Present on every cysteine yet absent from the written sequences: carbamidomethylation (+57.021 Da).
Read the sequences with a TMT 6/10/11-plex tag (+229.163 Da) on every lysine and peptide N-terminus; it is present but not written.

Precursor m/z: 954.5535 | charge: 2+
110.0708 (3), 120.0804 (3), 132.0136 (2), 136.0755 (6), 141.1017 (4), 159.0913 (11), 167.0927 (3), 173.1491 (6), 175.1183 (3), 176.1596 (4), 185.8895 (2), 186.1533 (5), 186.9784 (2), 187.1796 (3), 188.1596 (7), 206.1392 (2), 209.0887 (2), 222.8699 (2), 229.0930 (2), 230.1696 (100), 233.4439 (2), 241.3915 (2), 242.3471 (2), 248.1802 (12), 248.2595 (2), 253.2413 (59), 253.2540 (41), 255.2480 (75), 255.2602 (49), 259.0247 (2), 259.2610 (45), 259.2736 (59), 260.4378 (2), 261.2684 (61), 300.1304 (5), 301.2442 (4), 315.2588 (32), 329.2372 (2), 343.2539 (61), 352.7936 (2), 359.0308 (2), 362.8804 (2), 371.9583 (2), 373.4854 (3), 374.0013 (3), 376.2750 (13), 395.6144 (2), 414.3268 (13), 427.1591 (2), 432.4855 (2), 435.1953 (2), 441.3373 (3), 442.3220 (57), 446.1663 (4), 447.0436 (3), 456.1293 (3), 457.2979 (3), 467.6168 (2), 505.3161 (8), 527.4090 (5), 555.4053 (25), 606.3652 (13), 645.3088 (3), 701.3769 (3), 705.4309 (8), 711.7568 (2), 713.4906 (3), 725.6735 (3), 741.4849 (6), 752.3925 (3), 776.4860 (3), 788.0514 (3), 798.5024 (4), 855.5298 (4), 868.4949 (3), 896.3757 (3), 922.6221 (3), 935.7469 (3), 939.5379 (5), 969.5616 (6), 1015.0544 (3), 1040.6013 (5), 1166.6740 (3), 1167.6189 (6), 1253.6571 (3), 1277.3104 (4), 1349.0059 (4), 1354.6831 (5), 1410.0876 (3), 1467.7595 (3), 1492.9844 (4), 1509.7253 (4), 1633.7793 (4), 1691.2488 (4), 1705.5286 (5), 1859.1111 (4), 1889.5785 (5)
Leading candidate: LVIWGGNAYVTEK
Match probability: 0.99
Formula: C84[13C]8H144N18[15N]2O23
Monoisotopic mass: 1907.0922 Da
Intensity explained: 40%
Protein: Valacyclovir hydrolase (MGAL_10B057129, A0A8B6FH65)
Taxon: Mytilus galloprovincialis
Observed mass: 1907.092 Da
Residues whose order the peaks leave open: none
Fragment annotation: imm. Y 136.0755, imm. W 159.0913, internal GGN 229.0930, whole tag 230.1696, internal GGNA 300.1304, a1 315.2588, b1 343.2539, y1 376.2750, a2 414.3268, b2 442.3220, y2 505.3161, a3 527.4090, b3 555.4053, y3 606.3652, y4 705.4309, a4 713.4906, b4 741.4849, b5 798.5024, b6 855.5298, y5 868.4949, y6 939.5379, b7 969.5616, b8 1040.6013, y9 1167.6189

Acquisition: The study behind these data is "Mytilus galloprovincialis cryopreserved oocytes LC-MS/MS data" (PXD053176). Sample origin: Mytilus galloprovincialis. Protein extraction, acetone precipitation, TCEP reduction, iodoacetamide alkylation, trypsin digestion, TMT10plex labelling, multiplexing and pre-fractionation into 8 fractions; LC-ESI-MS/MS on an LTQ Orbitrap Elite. Sample details: material: oocytes; multiplexed conditions: seawater control, DMSO 1.5 M, ethylene glycol 1.5 M, each cryoprotectant with flash freezing or monitored slow freezing; fraction: 7. The protease used was trypsin. The peptides were measured on LTQ Orbitrap Elite.